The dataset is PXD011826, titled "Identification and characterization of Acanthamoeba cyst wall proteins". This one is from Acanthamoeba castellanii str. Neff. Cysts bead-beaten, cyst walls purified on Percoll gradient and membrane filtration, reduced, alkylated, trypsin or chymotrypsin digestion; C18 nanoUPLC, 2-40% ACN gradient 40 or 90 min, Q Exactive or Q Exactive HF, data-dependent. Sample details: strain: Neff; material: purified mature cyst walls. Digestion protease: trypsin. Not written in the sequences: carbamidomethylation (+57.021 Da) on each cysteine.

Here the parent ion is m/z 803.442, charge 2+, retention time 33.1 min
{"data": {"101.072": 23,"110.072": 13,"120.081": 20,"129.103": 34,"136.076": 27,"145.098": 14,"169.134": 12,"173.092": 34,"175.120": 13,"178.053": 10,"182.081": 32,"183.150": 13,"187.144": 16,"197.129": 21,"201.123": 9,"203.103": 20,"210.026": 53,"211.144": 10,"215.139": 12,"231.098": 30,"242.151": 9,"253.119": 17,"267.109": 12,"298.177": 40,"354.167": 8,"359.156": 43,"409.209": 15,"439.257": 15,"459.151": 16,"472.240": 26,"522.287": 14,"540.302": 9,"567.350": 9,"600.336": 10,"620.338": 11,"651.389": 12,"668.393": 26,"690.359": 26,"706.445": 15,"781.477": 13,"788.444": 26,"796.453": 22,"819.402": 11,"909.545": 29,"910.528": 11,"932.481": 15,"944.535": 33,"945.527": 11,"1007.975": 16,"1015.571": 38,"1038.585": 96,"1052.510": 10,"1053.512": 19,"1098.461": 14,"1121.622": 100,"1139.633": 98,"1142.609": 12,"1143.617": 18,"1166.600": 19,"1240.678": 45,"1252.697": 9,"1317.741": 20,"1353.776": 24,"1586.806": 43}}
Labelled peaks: b10-H2O (1121.622) | b10 (1139.633) | b9 (1038.585) | b3 (359.156) | y1 (182.081) | b2 (231.098) | b8 (909.545) | immonium Y (136.076) | b4 (472.240) | b12 (1353.776) | immonium Q (101.072) | b7 (796.453) | a2 (203.103) | y2 (253.119) | internal-PVLE (439.257) | b5 (600.336) | internal-PVLET (540.302) | y3 (354.167)
Peptide: TEQLKPVLETLTAY, confident
Elemental formula: C73H120N16O24; Calculated mass: 1604.8661 Da; Share of listed intensity explained: 42%; Source protein: Ribosomal protein L13, putative (ACA1_315760, L8HCV0); Residues: 189-202; Species: Acanthamoeba castellanii; Termini: one end was not made by the enzyme